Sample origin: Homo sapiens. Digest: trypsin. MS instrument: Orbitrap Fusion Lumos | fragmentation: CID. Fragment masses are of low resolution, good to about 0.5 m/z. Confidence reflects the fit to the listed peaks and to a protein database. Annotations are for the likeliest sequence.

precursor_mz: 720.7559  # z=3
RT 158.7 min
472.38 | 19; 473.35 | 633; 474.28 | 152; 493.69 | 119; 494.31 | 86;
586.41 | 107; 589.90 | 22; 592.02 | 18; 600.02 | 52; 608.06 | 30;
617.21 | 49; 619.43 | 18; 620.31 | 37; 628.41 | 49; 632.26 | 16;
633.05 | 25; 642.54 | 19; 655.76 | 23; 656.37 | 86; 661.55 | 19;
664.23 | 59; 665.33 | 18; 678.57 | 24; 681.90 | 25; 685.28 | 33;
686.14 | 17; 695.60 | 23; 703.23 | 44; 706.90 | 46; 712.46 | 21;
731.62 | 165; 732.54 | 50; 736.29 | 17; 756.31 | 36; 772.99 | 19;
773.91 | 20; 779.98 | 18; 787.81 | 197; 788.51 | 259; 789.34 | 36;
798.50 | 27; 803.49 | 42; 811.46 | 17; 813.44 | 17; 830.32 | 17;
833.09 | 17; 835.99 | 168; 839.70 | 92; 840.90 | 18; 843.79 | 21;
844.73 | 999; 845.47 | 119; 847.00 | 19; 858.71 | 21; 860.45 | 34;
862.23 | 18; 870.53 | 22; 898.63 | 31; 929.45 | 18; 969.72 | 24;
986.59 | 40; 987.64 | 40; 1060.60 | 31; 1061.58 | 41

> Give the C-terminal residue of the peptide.
K, that is, lysine.

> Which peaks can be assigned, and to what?
y2 +PK[+229.1629] (473.35) | y3 +I (586.41) | y6 +NGL (870.53) | b5 (860.45) | b7 +SI (1060.60) | b11++ (731.62) | b12++ +L (787.81) | b13++ +I (844.73)

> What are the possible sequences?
{"[+229.1629]-LMC[+57.0215]LLSITENGLIPK[+229.1629]": "almost certain, 99%"}

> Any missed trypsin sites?
Missed sites: 0.

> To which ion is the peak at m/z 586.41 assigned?
m/z 586.41 corresponds to y3, i.e. the last 3 residues (IPK), charge 1+.

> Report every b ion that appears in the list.
b5, b7, b11, b12 and b13.

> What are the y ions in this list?
y2, y3 and y6.